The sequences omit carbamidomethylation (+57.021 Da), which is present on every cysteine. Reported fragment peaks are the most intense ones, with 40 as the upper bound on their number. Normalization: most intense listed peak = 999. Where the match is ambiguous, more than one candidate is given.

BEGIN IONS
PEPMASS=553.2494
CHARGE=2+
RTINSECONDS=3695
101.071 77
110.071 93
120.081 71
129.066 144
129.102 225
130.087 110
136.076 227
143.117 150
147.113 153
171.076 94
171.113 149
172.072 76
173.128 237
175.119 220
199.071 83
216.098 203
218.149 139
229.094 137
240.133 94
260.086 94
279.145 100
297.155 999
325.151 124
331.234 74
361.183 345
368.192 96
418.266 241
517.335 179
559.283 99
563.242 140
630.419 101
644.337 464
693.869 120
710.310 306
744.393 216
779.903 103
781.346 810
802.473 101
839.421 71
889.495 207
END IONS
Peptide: unassigned
Precursor neutral mass: 1104.484 Da

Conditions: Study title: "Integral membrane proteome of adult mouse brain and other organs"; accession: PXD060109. Sample from Mus musculus. Recorded for this sample: genotype: wild type; material: lung; extract: integral membrane fraction (carbonate-extracted); time: adult. The protease used was trypsin.